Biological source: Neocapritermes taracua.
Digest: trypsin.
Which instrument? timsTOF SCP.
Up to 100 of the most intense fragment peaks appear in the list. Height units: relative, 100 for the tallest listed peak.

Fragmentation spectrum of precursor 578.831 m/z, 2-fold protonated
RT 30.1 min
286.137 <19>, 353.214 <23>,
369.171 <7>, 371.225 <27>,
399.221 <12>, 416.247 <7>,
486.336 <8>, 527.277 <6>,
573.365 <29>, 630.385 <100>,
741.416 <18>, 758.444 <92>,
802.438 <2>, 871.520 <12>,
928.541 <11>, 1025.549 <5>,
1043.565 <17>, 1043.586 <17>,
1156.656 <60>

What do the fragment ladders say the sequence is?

A precursor at m/z 578.831 with charge 2+ means a neutral mass of 1155.647 Da.

y ions: C-terminus first, starting mass water plus a proton (19.018):
y? 486.336: +467.318 = a gap that this step does not resolve
y? 573.365: +87.029 = S
y? 630.385: +57.020 = G
y? 758.444: +128.059 = Q
y? 871.520: +113.076 = L/I
y? 928.541: +57.021 = G
y? 1043.586: +115.045 = D
Mass difference, last y ion to MH+: 113.07 = L/I

b ladder from the N-terminus, baseline proton = 1.007:
b? 286.137: +285.130 = a mass that would fit E + R, or V + W
b? 399.221: +113.084 = L/I
b? 527.277: +128.056 = Q

Reading, N- to C-terminus: LDGLQGS{467.318} (unresolved stretches are given as masses). L is written for L/I.

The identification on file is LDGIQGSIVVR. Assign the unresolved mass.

The gap of 467.318 is IVVR, calculated 467.322.
Peptide mass: 1155.661 Da (calculated).

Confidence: near certain
Labelled peaks: y4 at 486.336, y5 at 573.365, y6 at 630.385, y7 at 758.444, y8 at 871.520, y9 at 928.541, y10 at 1043.586, b3 at 286.137, b4 at 399.221, b5 at 527.277, y7-NH3 at 741.416, y10-H2O at 1025.549, a4 at 371.225, precursor at 1156.656